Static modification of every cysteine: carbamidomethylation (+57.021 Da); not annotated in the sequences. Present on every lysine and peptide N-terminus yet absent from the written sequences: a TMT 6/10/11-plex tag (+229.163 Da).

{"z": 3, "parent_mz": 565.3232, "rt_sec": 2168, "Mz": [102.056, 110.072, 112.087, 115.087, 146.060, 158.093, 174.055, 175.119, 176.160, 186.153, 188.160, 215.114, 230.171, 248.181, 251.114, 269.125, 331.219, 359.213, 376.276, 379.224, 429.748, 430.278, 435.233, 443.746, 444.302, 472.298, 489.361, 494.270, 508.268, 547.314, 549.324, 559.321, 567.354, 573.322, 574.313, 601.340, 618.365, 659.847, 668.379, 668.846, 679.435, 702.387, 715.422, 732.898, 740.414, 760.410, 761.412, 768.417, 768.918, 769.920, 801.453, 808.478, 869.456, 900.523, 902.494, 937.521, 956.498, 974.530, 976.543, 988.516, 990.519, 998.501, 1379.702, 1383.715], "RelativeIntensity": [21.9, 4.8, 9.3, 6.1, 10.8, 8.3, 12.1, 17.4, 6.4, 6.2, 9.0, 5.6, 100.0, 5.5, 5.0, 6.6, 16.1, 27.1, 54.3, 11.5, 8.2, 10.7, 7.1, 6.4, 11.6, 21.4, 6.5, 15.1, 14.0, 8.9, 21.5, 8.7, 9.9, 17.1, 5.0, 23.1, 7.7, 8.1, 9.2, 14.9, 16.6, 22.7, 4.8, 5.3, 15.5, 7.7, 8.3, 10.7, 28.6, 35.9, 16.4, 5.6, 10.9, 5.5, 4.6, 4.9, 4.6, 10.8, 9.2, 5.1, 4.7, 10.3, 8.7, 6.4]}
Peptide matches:
#1 ELEREELW[Trp->Kynurenin]K	fairly confident
PTMs: oxidation to kynurenine on W8
Calculated monoisotopic mass: 1692.9452 Da
Precursor mass error: +1.5 ppm
Intensity explained: 53%
Source protein: Serine/threonine-protein phosphatase 2A 56 kDa regulatory subunit alpha isoform (Ppp2r5a, Q6PD03)
Residues: 448-456
Protein's organism: Mus musculus
Residues whose order the peaks leave open: L7-W8
Fragment annotation: 102.056 (immonium E); 112.087 (immonium R-17); 230.171 (whole tag); 331.219 (a1); 359.213 (b1); 376.276 (y1); 379.224 (b4^2); 435.233 (b5-17^2); 443.746 (b5^2); 444.302 (a2); 472.298 (b2); 508.268 (b6^2); 547.314 (y6^2); 549.324 (y2-17); 559.321 (p-18^3); 601.340 (b3); 659.847 (b8^2); 668.379 (y8^2); 679.435 (y3); 740.414 (b4-17); 808.478 (y4); 869.456 (b5-17); 937.521 (y5); 998.501 (b6-17)

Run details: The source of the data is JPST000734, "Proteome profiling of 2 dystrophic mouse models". Organism of origin: Mus musculus. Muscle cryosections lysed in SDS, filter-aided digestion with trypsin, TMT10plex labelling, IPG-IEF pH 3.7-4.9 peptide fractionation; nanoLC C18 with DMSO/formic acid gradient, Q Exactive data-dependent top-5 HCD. Protease used: trypsin. Spectra were recorded on Q Exactive using HCD fragmentation.